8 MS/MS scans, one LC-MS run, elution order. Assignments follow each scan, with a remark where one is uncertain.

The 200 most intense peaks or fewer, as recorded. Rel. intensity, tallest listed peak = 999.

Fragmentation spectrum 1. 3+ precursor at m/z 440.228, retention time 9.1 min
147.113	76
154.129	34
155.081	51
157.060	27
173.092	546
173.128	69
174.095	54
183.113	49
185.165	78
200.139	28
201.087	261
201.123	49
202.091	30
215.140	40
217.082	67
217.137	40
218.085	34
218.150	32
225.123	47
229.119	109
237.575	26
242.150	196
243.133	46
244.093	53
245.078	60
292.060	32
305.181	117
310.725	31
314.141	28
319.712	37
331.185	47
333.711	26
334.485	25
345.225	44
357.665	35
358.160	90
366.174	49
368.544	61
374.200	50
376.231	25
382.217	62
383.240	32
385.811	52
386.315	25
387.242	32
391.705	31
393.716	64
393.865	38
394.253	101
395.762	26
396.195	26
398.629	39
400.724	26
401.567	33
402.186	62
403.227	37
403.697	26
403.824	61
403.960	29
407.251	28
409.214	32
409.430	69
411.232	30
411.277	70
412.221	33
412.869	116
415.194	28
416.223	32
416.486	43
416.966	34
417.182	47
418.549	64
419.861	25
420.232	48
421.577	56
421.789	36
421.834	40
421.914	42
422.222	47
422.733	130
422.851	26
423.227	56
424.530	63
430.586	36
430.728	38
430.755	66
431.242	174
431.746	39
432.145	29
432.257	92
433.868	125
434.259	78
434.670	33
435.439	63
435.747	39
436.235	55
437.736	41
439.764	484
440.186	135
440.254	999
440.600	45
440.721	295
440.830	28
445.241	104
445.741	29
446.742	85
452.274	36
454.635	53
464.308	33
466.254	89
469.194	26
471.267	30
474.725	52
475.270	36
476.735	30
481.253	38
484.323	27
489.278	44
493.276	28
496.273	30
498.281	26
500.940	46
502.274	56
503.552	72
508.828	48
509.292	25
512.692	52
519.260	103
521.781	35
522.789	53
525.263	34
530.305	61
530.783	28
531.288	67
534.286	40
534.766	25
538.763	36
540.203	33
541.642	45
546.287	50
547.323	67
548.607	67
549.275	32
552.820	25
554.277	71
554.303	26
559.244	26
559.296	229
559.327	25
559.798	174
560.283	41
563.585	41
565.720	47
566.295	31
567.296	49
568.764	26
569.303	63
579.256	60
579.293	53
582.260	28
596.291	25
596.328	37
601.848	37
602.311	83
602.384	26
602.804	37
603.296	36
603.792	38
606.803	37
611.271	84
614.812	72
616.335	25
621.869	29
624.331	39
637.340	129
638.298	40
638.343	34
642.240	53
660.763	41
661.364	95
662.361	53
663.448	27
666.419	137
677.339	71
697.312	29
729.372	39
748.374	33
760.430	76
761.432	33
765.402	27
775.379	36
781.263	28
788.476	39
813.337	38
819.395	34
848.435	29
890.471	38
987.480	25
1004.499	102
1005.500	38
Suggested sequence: AELDEVNK(+114.04)SAK as its M+1 isotope (99%)
Calculated mass: 1316.6572 Da
Annotation: y1 (147.113), a2 (173.092), a2 13C (174.095), y2-H2O (200.139), b2 (201.087), y2-NH3 (201.123), b2 13C (202.091), y2 (218.150), y3 (305.181), y5++ (331.185), int. ELD (358.160), y7-H2O++ (436.235), y7++ (445.241), y7++ 13C (445.741), y4 (547.323), y9++ (559.296), y9++ 13C (559.798), y10-H2O++ (614.812), y5 (661.364), y6 (760.430), y6 13C (761.432), y8-NH3 (987.480), y8 (1004.499), y8 13C (1005.500)

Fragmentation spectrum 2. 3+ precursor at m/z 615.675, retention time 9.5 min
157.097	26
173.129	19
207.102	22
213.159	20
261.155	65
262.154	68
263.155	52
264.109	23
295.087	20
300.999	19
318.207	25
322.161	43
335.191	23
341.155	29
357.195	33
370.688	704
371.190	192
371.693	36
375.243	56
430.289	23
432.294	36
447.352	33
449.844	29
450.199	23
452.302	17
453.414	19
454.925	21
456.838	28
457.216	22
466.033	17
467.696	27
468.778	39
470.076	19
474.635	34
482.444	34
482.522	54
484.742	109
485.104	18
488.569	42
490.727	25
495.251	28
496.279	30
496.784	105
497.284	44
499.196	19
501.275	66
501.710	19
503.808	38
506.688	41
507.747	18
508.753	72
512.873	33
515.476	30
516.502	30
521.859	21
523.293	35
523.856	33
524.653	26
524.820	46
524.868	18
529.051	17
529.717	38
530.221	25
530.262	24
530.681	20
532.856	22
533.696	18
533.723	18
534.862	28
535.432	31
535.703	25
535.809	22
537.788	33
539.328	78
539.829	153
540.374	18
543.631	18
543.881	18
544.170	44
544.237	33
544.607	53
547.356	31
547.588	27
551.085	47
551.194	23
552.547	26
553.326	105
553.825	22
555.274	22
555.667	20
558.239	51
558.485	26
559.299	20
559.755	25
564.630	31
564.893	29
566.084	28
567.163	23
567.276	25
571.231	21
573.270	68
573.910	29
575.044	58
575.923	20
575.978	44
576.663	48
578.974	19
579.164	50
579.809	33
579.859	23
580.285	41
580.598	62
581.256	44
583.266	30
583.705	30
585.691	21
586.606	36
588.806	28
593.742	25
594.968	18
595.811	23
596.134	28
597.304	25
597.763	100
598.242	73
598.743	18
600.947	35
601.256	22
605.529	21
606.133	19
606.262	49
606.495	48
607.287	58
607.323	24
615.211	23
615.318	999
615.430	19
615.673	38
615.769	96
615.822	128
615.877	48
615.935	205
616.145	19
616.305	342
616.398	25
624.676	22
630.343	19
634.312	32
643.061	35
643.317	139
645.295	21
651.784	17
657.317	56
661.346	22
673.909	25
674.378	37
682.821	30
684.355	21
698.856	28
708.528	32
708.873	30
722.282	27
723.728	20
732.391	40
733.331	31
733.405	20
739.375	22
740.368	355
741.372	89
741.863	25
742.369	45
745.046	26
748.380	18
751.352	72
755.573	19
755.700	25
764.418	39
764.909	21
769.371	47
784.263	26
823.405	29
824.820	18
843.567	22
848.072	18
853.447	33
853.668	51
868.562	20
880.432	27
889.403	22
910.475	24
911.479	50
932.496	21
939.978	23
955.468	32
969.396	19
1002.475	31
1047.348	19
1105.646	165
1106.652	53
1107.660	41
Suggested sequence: none found

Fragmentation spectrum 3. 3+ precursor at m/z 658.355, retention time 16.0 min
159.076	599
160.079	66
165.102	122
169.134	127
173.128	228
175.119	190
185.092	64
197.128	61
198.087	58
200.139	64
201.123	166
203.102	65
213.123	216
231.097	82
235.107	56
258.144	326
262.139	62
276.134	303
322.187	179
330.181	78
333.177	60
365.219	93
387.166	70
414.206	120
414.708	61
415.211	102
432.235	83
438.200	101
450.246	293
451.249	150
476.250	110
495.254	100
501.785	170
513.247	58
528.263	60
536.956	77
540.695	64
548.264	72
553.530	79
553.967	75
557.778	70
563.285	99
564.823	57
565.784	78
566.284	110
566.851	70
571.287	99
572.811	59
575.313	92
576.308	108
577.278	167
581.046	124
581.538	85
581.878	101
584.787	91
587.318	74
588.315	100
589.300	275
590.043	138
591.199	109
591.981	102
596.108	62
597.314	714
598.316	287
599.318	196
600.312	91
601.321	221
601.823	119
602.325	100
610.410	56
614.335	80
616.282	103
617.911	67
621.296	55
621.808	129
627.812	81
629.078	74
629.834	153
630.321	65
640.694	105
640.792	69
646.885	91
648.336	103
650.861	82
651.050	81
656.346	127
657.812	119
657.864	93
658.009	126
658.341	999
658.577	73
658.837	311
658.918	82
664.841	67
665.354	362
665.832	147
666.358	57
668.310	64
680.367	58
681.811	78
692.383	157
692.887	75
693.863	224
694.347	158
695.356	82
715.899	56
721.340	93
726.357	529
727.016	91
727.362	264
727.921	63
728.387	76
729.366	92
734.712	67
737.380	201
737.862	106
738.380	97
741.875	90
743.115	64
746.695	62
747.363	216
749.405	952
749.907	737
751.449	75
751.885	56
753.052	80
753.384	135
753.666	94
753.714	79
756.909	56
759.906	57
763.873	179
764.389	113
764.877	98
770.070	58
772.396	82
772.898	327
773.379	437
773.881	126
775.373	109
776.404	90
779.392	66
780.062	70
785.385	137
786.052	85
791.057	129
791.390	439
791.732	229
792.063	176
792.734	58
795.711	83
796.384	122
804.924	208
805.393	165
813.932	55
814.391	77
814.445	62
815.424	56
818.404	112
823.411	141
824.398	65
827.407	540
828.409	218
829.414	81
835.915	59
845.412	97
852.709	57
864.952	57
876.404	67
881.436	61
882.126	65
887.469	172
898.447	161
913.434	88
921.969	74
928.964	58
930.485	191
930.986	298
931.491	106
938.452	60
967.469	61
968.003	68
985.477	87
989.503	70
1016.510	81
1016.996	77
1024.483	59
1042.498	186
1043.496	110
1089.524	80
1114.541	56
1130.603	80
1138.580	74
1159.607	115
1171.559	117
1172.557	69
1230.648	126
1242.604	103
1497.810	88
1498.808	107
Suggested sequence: ISFQPAVAGIK(+114.04)GDKADK(+114.04) (80%); else ISFQPAVAGIK(+114.04)GDK(+114.04)ADK (5%)
Annotation (top candidate): a2 (173.128), b2 (201.123), b3-H2O (330.181), b4 (476.250), y7++ (495.254), y4 (575.313), y11++ (665.354), y6 (747.363), y13++ (749.405), y13++ 13C (749.907), y14-NH3++ (804.924), b8 (814.445), y16-NH3++ (921.969), y16++ (930.485), y16++ 13C (930.986), y16++ 13C2 (931.491), y7 (989.503), y9 (1159.607), y10 (1230.648), y13 (1497.810), y13 13C (1498.808)

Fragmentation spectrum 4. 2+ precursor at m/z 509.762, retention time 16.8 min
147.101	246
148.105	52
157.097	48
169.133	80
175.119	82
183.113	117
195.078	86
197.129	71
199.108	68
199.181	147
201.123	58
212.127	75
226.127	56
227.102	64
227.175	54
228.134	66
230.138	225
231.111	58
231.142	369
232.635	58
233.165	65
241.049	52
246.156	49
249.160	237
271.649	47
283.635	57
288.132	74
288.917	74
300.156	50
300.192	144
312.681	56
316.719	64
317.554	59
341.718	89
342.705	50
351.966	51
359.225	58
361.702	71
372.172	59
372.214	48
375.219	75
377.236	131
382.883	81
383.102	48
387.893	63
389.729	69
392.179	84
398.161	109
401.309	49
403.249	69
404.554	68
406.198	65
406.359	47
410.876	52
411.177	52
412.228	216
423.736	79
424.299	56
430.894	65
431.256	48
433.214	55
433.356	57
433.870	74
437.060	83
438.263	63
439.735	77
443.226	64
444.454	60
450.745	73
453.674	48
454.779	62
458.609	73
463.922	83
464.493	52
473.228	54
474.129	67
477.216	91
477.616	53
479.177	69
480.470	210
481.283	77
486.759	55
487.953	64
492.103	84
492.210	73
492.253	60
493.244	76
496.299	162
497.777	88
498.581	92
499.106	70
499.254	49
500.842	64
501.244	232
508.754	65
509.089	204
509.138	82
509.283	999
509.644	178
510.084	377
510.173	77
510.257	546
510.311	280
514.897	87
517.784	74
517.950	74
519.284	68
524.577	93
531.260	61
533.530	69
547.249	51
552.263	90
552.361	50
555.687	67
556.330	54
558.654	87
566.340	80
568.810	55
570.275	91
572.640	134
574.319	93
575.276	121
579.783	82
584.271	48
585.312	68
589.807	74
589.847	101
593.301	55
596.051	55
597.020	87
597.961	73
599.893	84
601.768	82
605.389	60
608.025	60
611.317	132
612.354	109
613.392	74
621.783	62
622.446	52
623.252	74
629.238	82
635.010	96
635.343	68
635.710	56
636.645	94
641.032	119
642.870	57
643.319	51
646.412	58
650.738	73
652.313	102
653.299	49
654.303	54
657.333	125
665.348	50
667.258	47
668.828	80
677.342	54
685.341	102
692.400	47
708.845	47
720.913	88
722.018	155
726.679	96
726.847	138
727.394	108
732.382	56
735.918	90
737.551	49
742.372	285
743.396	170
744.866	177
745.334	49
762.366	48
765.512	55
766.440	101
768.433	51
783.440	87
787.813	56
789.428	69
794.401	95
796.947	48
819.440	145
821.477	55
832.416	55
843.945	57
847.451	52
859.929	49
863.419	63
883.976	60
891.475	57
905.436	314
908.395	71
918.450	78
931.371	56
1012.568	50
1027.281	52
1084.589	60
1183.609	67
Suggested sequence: no peptide assigned

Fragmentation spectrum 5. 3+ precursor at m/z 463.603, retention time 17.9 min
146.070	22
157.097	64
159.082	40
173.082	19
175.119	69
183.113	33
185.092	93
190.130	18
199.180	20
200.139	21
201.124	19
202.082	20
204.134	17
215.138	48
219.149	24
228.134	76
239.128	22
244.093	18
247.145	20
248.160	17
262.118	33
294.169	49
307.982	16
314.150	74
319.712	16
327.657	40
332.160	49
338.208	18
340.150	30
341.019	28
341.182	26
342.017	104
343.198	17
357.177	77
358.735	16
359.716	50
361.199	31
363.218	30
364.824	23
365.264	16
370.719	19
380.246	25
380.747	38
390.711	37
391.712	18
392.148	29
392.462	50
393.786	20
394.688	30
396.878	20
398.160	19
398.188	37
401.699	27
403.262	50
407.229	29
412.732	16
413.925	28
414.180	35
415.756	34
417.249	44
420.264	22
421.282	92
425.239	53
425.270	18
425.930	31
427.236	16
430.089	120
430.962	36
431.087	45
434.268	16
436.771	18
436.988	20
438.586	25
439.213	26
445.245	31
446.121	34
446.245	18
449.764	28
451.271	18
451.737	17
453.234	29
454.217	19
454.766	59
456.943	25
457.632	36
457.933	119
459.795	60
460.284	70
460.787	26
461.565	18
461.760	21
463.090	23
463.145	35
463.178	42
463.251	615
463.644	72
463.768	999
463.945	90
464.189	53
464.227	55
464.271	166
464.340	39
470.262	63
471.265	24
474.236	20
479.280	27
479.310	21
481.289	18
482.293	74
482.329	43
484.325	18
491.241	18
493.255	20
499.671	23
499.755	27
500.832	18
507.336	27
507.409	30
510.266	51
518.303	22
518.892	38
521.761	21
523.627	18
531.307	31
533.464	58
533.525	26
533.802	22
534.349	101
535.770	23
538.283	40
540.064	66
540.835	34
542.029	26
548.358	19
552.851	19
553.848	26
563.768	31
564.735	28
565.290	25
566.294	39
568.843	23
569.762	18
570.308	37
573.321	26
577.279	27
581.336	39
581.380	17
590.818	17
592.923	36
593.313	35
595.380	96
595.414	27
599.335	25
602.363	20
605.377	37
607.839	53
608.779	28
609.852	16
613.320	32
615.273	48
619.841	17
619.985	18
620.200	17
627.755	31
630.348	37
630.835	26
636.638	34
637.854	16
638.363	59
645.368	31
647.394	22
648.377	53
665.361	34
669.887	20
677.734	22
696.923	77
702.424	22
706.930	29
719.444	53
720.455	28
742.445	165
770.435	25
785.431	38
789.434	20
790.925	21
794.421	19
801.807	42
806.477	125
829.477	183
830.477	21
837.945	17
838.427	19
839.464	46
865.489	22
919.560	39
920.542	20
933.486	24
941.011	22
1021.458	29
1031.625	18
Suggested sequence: no confident match

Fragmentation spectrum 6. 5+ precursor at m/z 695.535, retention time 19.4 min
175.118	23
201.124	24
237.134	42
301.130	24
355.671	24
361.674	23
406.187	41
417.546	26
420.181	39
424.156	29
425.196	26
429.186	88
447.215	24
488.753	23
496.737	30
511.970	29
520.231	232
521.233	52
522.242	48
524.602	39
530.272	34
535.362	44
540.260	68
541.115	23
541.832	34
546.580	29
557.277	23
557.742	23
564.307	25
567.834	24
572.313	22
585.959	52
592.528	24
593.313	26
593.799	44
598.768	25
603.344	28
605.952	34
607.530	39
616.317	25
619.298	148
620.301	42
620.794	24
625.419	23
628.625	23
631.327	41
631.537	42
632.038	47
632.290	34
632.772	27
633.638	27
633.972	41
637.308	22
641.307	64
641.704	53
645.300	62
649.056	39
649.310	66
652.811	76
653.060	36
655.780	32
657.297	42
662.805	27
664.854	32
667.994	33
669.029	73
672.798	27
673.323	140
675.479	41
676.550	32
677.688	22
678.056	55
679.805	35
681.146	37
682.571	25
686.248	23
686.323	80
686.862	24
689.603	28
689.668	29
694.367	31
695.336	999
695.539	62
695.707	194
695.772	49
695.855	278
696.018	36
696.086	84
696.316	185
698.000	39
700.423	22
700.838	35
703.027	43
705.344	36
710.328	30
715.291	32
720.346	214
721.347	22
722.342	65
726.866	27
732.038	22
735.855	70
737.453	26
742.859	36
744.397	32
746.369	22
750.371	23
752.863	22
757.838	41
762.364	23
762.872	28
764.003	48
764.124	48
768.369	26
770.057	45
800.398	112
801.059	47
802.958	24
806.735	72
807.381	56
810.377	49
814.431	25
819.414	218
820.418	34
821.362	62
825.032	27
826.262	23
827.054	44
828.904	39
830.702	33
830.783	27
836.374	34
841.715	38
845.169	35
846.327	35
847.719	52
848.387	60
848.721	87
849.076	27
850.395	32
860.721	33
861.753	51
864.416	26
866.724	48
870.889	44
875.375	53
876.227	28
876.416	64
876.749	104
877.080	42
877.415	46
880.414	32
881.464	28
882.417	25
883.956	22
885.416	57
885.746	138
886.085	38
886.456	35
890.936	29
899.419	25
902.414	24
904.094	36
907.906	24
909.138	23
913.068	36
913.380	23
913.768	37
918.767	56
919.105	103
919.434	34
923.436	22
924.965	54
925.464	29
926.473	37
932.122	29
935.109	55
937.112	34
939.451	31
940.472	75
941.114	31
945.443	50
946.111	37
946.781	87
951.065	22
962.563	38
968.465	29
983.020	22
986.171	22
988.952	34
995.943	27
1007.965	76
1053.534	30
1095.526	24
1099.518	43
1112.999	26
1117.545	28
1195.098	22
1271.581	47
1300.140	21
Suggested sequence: HGMTLTSM(+15.99)YQNSNIQIHHYPNGIVTVNC(+57.02)AR as its M+1 isotope (75%); else HGMTLTSM(+15.99)YQNSNIQIHHYPN(+0.98)GIVTVNC(+57.02)AR (10%)
Annotation (top candidate): y1 (175.118), b7-H2O++ (355.671), y3 (406.187), b8-H2O++ (429.186), y4 (520.231), y4 13C (521.233), b5 (540.260), y5 (619.298), y5 13C (620.301), b6 (641.307), precursor^5 (695.336), precursor^5 13C (695.539), b7-H2O (710.328), y6 (720.346), y6 13C (721.347), y7 (819.414), y7 13C (820.418), b22+++ (847.719), b8 (875.375), b23+++ (885.416), b23+++ 13C (885.746), b23+++ 13C2 (886.085), y18++ (1053.534)

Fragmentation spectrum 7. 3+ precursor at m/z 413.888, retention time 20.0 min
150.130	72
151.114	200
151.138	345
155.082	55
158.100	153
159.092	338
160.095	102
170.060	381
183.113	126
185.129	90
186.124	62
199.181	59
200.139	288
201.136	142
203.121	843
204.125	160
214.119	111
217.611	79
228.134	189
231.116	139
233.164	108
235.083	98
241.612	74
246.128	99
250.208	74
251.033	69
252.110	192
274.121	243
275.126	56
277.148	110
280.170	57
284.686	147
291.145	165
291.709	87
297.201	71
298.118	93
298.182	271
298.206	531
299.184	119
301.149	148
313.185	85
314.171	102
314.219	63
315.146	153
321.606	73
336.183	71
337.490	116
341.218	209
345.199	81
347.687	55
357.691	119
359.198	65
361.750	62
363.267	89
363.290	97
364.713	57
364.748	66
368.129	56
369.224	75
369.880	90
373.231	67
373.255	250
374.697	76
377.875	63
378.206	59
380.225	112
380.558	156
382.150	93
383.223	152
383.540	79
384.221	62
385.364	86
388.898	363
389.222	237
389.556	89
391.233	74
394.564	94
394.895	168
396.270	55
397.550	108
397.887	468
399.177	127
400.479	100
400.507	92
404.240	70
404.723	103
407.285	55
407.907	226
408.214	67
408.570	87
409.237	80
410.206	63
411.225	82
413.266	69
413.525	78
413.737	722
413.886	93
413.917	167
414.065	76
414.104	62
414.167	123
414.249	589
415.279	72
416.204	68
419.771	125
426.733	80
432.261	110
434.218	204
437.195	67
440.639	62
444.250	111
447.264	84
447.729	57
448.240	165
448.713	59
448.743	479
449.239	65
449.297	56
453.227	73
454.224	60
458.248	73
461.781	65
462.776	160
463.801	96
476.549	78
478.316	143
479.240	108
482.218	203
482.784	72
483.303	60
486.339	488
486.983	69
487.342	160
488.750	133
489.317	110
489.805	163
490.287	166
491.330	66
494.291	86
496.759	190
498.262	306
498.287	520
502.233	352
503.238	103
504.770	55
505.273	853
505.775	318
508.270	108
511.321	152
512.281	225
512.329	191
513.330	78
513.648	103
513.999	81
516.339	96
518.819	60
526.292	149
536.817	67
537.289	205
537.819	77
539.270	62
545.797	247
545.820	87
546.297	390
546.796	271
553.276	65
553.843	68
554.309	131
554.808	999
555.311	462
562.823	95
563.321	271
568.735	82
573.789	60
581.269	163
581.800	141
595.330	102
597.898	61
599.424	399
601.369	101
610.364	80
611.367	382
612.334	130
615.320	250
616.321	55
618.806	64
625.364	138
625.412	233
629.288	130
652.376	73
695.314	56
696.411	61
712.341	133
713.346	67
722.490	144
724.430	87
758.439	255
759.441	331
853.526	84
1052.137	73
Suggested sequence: MVNHFIAEFK(+4.03) (99%)
Calculated mass: 1238.6420 Da
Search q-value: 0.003
Annotation: y1 (151.138), a2 (203.121), a2 13C (204.125), b2 (231.116), b4++ (241.612), y2 (298.206), int. IAE (314.171), b5++ (315.146), int. NHF (399.177), precursor-NH3+++ (408.214), y3-H2O (409.237), precursor+++ (413.886), a4 (454.224), b4 (482.218), y8-NH3++ (496.759), y4 (498.287), y8++ (505.273), y8++ 13C (505.775), y9-NH3++ (546.297), y9-NH3++ 13C (546.796), y9++ (554.808), y9++ 13C (555.311), y5 (611.367), b5 (629.288), y6 (758.439)

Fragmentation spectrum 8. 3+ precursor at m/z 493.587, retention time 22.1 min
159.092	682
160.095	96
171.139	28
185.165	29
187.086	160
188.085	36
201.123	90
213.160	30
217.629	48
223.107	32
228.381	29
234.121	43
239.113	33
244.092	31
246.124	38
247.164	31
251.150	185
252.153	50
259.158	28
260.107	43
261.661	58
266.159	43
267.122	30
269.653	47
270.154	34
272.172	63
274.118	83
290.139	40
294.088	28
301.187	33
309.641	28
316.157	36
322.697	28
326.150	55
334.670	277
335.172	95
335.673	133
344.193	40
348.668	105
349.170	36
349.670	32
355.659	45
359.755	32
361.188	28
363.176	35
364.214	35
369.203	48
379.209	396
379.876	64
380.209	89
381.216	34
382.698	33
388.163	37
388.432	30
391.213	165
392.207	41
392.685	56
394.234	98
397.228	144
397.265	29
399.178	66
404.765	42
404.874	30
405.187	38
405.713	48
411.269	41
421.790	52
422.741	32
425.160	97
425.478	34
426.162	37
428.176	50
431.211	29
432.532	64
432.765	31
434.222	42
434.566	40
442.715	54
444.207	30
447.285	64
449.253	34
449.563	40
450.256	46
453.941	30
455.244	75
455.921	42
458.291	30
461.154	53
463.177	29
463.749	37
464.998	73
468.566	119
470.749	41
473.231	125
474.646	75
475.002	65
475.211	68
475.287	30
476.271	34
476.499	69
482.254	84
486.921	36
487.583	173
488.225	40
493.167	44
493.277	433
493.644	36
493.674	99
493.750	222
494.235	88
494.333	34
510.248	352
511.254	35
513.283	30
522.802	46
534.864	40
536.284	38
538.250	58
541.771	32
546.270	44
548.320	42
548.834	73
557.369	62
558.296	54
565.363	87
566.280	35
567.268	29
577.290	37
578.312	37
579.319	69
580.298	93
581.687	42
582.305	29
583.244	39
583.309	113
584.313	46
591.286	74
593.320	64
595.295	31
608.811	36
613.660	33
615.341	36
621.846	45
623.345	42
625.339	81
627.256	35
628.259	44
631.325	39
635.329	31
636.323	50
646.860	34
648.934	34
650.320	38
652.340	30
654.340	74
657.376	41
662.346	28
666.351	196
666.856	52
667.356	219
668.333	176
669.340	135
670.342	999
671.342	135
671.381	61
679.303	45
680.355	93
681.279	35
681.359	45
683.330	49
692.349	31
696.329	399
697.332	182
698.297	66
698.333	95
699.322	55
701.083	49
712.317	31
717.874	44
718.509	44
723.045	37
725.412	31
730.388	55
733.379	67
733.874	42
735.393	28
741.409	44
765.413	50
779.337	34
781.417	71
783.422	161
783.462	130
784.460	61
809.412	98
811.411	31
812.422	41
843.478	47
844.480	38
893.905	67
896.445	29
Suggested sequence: LHQMWLSWNQK(+8.01) (99%)
Calculated mass: 1477.7380 Da
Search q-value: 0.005
Annotation: Imm-W (159.092), Imm-W 13C (160.095), int. LS (201.123), int. SW-CO (246.124), b2 (251.150), b2 13C (252.153), int. QM (260.107), y2-NH3 (266.159), int. SW (274.118), b5++ (348.668), b5++ 13C (349.170), b5++ 13C2 (349.670), b3 (379.209), b3 13C (380.209), b3 13C2 (381.216), int. SWN (388.163), y3 (397.228), int. MWL (431.211), a4 (482.254), precursor-H2O+++ (487.583), b4 (510.248), b4 13C (511.254), b8++ (541.771), y4-NH3 (566.280), int. HQMW (583.244), y4 (583.309), y4 13C (584.313), a5 (668.333), a5 13C (669.340), y5 (670.342), y5 13C (671.342), b5-NH3 (679.303), y10++ (683.330), b5 (696.329), b5 13C (697.332), b5 13C2 (698.333), y6-H2O (765.413), a6 (781.417), y6 (783.422), b6 (809.412), b7 (896.445)

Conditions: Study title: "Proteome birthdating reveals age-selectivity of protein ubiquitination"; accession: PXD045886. Source species: Homo sapiens. The study develops proteome birthdating, which barcodes proteins by their time of synthesis with NeuCode isotopic lysine labels, to measure turnover and the age distribution of ubiquitinated proteins in human cells. These two runs are vehicle (DMSO) treated replicates. Sample conditions: treatment: vehicle (DMSO). Proteins were proteolysed with trypsin. Recorded with HCD fragmentation (instrument: Orbitrap Fusion Lumos).